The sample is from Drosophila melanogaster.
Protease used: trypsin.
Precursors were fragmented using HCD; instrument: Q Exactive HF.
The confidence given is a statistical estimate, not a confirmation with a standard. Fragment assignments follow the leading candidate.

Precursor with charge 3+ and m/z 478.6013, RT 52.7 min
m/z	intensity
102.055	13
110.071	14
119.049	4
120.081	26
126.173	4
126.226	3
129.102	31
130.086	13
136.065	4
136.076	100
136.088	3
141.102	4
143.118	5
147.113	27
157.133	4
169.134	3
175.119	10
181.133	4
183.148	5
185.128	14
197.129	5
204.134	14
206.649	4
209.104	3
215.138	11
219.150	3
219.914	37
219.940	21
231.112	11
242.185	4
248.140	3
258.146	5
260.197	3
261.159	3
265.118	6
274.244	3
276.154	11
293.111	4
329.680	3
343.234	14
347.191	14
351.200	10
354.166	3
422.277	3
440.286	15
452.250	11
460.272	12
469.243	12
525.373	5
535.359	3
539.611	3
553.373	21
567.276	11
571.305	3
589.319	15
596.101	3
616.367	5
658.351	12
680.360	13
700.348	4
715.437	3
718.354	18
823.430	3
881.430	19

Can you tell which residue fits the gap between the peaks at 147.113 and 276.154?
The step is 129.041; glutamine (Q) with deamidation has residue mass 129.043 and matches it.

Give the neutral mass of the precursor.
It comes to 1432.782 Da, via (m/z − 1.00728) × 3.

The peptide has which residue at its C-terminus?
The residue is lysine (K).

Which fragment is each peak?
y1 +K	147.113
y2 +Q[+0.9840]	276.154
y3 +A	347.191
y4 +L	460.272
y5 +E	589.319
y6 +E	718.354
y7 +Y	881.430
b2 +KL	242.185
b3 +T	343.234
b4 +P	440.286
b5 +I	553.373
y1-H2O	129.102
y1-NH3	130.086
y2-H2O	258.146
y5-H2O	571.305
y6-H2O	700.348
b4-H2O	422.277
b5-H2O	535.359
a5	525.373
internal LA-CO	157.133
internal LA	185.128
internal LT-H2O	197.129
internal LT	215.138
internal YE-CO	265.118
internal YE	293.111
imm E	102.055
imm Y	136.076

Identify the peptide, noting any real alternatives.
KLTPIYEELAQ[+0.9840]K (99%)

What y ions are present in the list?
y1, y2, y3, y4, y5, y6 and y7.